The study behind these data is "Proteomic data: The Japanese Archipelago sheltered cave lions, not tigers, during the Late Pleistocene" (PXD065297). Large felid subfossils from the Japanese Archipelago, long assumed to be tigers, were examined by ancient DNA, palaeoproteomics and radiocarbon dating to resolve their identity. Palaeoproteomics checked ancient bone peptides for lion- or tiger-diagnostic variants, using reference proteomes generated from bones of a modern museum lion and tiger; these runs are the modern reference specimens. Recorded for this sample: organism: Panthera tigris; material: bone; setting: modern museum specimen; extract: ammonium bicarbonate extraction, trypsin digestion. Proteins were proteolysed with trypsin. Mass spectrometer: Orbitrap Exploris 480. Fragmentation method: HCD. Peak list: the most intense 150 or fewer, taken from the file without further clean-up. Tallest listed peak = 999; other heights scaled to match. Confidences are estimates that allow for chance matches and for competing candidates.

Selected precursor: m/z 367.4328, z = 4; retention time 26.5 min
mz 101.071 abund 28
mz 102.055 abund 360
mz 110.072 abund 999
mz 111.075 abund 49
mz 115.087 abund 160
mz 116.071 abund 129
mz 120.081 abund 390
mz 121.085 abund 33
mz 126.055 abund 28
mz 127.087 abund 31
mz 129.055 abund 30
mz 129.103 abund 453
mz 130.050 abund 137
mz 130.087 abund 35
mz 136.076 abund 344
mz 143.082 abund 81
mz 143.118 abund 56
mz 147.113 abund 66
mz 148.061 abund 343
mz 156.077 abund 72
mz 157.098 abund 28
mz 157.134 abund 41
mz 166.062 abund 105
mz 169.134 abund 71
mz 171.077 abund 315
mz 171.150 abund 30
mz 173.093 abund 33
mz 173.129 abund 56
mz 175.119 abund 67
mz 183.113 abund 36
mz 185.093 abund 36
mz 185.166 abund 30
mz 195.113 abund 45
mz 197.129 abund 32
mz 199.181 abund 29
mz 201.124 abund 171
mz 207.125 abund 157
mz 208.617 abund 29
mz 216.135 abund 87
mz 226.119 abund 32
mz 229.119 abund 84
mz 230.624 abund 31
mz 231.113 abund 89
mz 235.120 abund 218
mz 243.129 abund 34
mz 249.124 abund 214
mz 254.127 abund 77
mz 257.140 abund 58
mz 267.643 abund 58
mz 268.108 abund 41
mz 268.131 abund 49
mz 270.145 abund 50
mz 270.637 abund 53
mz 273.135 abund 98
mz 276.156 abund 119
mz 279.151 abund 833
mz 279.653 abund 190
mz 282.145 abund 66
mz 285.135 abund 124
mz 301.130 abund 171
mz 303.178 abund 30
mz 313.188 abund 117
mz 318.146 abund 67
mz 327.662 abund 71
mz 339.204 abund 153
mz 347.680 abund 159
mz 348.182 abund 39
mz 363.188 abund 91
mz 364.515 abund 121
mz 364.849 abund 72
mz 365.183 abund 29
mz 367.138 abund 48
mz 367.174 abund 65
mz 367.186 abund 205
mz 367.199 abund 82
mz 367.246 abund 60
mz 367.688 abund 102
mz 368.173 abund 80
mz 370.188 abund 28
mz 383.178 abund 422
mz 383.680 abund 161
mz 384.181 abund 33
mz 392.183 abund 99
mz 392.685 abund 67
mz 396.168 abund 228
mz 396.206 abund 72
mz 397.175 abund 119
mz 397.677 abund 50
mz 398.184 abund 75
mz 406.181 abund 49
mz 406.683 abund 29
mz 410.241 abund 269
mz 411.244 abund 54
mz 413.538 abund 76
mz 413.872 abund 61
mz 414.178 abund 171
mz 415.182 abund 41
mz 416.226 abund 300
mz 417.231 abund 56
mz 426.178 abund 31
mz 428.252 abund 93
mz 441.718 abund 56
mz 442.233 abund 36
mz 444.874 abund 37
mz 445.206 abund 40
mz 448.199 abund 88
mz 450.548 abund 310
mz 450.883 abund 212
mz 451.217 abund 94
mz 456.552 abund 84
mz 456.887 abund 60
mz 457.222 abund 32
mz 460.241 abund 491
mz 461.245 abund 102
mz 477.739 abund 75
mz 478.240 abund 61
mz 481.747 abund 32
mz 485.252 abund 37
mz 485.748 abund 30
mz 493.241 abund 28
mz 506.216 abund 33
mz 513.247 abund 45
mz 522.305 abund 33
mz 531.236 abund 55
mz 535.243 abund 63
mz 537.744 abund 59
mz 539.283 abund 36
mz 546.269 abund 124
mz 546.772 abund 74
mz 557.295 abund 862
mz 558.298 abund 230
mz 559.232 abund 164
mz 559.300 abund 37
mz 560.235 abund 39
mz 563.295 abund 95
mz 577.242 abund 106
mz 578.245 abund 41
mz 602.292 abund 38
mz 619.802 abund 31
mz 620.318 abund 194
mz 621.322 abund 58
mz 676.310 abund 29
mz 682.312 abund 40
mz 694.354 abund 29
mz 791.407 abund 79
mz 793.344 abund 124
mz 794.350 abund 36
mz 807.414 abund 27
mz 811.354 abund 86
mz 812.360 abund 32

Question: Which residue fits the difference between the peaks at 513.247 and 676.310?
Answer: Here the gap is 163.063, a match for tyrosine (Y) with its residue mass of 163.063.

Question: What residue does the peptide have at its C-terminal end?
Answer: Glutamate [E].

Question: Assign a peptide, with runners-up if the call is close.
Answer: VEFHYPHPPSKE
Certainty: 99%

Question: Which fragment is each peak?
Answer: 148.061: y1, 276.156: y2, 363.188: y3, 460.241: y4, 230.624: y4^2, 557.295: y5, 279.151: y5^2, 694.354: y6, 347.680: y6^2, 791.407: y7, 396.206: y7^2, 477.739: y8^2, 546.269: y9^2, 364.515: y9^3, 619.802: y10^2, 413.538: y10^3, 456.552: y11^3, 229.119: b2, 513.247: b4, 676.310: b5, 130.050: y1-18, 173.093: y3-18^2, 442.233: y4-18, 539.283: y5-18, 270.145: y5-18^2, 270.637: y5-17^2, 201.124: a2, 485.252: a4, 157.098: internal PS-28, 185.093: internal PS, 195.113: internal PP, 207.125: internal PH-28, 216.135: internal SK, 235.120: internal PH, 257.140: internal FH-28, 273.135: internal HY-28, 282.145: internal PPS, 285.135: internal FH, 301.130: internal HY, 313.188: internal PSK, 396.168: internal EFH-18, 398.184: internal HYP, 410.241: internal PPSK, 414.178: internal EFH, 448.199: internal FHY, 535.243: internal HYPH, 577.242: internal EFHY, 102.055: imm. E, 110.072: imm. H, 120.081: imm. F, 136.076: imm. Y, 111.075: imm. H iso1, 121.085: imm. F iso1, 279.653: y5^2 iso1, 348.182: y6^2 iso1, 364.849: y9^3 iso1, 365.183: y9^3 iso2, 397.175: internal EFH-18 iso1, 411.244: internal PPSK iso1, 413.872: y10^3 iso1, 415.182: internal EFH iso1, 456.887: y11^3 iso1, 457.222: y11^3 iso2, 461.245: y4 iso1, 478.240: y8^2 iso1, 546.772: y9^2 iso1, 558.298: y5 iso1, 559.300: y5 iso2, 578.245: internal EFHY iso1

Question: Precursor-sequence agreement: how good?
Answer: Theoretical m/z = 367.4320, thus error = +2.1 ppm.